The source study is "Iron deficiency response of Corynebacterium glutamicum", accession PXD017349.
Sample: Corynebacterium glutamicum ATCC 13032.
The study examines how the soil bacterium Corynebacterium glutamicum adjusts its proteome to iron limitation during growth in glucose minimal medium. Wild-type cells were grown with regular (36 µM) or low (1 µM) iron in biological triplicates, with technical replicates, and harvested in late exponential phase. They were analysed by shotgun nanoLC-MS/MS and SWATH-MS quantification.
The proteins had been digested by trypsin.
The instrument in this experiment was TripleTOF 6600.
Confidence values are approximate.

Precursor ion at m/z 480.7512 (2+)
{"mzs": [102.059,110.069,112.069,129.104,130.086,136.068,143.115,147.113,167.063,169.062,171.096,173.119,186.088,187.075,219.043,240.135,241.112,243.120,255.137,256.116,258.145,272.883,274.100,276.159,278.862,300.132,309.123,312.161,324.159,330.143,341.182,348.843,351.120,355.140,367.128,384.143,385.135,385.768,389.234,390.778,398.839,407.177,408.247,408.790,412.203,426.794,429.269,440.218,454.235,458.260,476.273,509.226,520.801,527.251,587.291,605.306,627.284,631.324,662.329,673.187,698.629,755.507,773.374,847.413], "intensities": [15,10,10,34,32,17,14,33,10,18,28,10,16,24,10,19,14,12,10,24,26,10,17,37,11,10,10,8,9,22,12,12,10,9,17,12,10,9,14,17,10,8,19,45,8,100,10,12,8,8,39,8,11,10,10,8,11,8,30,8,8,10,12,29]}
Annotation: 147.113 y1, 276.159 y2, 389.234 y3, 476.273 y4, 605.306 y5, 662.329 y6, 847.413 y8, 129.104 y1-H2O, 130.086 y1-NH3, 258.145 y2-H2O, 458.260 y4-H2O, 773.374 y7-NH3, 143.115 a2, 274.100 int GES
Top hit: LGQGESLEK
Probability correct: 99%
PTMs: none | Calculated mass: 959.4924 Da | Explained intensity: 31% | Protein match: Glycerol-3-phosphate dehydrogenase [NAD(P)+] (gpsA, Q8NQV3) | Location: 263-271 | Taxon: Corynebacterium glutamicum